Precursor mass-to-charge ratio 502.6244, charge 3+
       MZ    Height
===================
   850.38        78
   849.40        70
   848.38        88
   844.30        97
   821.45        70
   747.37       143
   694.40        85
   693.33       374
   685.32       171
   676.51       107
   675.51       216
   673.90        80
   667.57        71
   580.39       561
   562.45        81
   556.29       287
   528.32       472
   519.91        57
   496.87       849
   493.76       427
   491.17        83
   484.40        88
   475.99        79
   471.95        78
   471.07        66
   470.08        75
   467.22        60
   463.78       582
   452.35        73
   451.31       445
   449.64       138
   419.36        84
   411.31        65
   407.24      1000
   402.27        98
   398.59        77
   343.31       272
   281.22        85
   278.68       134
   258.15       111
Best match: (+304.21)-NHEQLEK(+304.21)
Posterior probability: 99%
PTMs: a TMTpro tag on the N-terminus and a TMTpro tag on K7 | Error: +1.2 ppm | Cleavages seen: 6 of 6 | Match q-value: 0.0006 | Protein: Pericentriolar material 1 protein (PCM1, Q15154) | Position in protein: 1351-1357 | Residues the ladder does not order: none
Marked peaks:
  278.68 b2²⁺
  343.31 b3²⁺
  402.27 y4-H2O²⁺
  407.24 b4²⁺
  411.31 y4²⁺
  419.36 b1
  451.31 y1
  452.35 y1 isotope
  463.78 b5²⁺
  475.99 y5²⁺
  496.87 parent-H2O³⁺
  528.32 a2 or b6²⁺
  556.29 b2
  580.39 y2
  675.51 y3-H2O
  676.51 y3-H2O isotope
  685.32 b3
  693.33 y3
  694.40 y3 isotope
  821.45 y4

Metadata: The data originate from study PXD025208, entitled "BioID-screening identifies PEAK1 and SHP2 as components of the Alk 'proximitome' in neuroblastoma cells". Organism of origin: Homo sapiens. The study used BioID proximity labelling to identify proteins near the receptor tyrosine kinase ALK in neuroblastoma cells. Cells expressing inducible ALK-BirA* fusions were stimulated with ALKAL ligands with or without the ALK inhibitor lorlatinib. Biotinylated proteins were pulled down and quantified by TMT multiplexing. Proteolysis was carried out with trypsin. Spectra were recorded on Orbitrap Fusion Lumos using CID fragmentation. Fragment masses are of low resolution, good to about 0.5 m/z.